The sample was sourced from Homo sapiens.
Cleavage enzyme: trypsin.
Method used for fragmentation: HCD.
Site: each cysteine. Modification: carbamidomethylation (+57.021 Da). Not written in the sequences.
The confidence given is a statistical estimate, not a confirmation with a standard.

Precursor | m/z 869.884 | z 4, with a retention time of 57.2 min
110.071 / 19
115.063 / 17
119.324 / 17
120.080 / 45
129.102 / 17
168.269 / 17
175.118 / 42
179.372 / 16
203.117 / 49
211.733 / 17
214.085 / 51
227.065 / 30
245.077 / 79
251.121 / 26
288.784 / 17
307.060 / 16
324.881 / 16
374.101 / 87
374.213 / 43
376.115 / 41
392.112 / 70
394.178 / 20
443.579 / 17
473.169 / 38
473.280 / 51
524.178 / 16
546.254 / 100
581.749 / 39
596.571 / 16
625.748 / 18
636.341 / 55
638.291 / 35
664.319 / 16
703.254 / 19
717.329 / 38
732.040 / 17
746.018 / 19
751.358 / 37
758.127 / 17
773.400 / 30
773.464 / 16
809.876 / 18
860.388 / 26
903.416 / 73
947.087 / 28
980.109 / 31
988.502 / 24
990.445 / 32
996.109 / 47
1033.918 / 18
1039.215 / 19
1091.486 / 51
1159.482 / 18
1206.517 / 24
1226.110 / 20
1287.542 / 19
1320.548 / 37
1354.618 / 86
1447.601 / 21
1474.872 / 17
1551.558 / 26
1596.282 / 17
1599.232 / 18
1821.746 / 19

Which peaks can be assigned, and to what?
175.118  y1 +R
374.213  y4 +GAA
473.280  y5 +V
636.341  y6 +Y
773.400  y7 +H
990.445  y9 +GC
1091.486  y10 +T
546.254  y10++
1206.517  y11 +D
1320.548  y12 +N
717.329  y13++ +L
751.358  y19+++
1354.618  y23++
903.416  y23+++
947.087  y24+++ +M
996.109  y25+++ +F
245.077  b2 +ED
392.112  b3 +M[+15.9949]
227.065  b2-H2O
374.101  b3-H2O
473.169  b4-H2O
394.178  int(M[+15.9949]VF)
110.071  H immonium
120.080  F immonium

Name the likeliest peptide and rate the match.
EDM[+15.9949]VFMPDEDERKEYILNDTGCHYVGAAR, 0.95

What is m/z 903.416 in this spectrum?
You are looking at y23+++ at m/z 903.416, which corresponds to the last 23 residues (PDEDERKEYILNDTGCHYVGAAR), charge 3+.

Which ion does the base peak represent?
m/z 546.254, ion y10++, the last 10 residues (TGCHYVGAAR), charge 2+.

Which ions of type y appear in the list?
y1, y4, y5, y6, y7, y9, y10, y11, y12, y13, y19, y23, y24 and y25.